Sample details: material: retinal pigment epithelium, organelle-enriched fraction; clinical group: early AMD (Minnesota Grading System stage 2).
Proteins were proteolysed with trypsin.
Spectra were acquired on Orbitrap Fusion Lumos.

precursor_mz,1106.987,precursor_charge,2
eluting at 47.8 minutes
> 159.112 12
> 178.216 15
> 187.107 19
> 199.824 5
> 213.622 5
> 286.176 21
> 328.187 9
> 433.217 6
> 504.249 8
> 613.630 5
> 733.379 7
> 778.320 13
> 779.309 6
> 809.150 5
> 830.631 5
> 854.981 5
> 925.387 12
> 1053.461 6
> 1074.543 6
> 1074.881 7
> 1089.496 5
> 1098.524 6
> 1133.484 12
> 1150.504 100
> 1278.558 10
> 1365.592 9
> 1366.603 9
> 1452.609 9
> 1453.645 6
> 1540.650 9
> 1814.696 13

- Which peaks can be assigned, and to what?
  * 159.112 = a2
* 187.107 = b2
* 286.176 = b3
* 328.187 = int(VID)
* 433.217 = y4
* 504.249 = y5
* 778.320 = y7
* 925.387 = y8
* 1053.461 = y9
* 1133.484 = y10-NH3
* 1150.504 = y10
* 1278.558 = y11
* 1365.592 = y12
* 1366.603 = y12 M+1
* 1452.609 = y13
* 1814.696 = y16

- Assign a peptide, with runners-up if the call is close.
  SVVIDC(+57.02)SSSQPQFC(+57.02)NAGSNR
Probability correct: 0.99

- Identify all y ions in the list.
  y4, y5, y7, y8, y9, y10, y11, y12, y13 and y16.

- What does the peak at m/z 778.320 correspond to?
  The peak at m/z 778.320 is assigned to y7, which represents the last 7 residues (CNAGSNR), charge 1+.

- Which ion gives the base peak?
  It is y10 at m/z 1150.504: the last 10 residues (PQFCNAGSNR), charge 1+.

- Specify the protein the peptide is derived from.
  Protein Njmu-R1 (C17orf75, Q9HAS0), residues 275 to 294.